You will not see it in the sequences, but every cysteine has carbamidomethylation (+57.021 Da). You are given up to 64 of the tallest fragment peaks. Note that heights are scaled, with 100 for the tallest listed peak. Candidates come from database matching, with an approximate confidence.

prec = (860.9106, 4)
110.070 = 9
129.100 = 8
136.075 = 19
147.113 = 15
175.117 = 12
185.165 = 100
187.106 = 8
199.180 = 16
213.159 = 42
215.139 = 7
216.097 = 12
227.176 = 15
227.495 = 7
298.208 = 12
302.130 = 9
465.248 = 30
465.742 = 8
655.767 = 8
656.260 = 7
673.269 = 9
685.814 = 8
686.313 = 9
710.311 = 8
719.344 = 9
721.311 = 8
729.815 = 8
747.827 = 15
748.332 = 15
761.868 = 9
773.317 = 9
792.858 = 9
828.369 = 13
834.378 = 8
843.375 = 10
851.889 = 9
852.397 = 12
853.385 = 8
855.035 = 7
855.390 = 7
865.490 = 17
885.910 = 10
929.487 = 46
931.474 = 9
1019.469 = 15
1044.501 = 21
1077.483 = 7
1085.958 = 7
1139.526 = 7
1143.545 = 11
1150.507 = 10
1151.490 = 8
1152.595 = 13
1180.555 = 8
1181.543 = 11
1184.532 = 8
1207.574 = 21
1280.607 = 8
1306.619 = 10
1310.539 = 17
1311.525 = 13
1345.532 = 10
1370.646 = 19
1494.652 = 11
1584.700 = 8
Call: VITNFNSAHDTDQNLSVDVYYDPLGRPM(+15.99)DK (good)
Modified residues: oxidation on M28; Formula: C149H226N40O52S; Theoretical neutral mass: 3439.5990 Da; Matched intensity: 48%; Bonds covered: 9 of 29; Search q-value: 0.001; From protein: Protein-glutamine gamma-glutamyltransferase E (TGM3, A6QP57); Taxon: Bos taurus; Precursor neutral mass: 3439.613 Da; Residues whose order the peaks leave open: V1-I2, T3-L15, S16-V17, D18-V19, P23-L24, G25-D29
Explained peaks: imm H at 110.070; imm Y at 136.075; y1 at 147.113; a2 at 185.165; int. SV at 187.106; b2 at 213.159; int. IT at 215.139; int. TN at 216.097; y8^2 at 465.248; y11^2 at 685.814; y11^2 isotope at 686.313; y6 at 719.344; y13^2 at 792.858; y8-CH4SO at 865.490; y15^2 at 885.910; y8 at 929.487; y9 at 1044.501; y10 at 1207.574; y11 at 1370.646

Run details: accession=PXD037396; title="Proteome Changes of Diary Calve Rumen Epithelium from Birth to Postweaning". The sample material stems from Bos taurus. Recorded for this sample: strain: Holstein; material: rumen epithelium. The proteins were cleaved with trypsin. The measurements used Q Exactive HF as the mass spectrometer and HCD for fragmentation.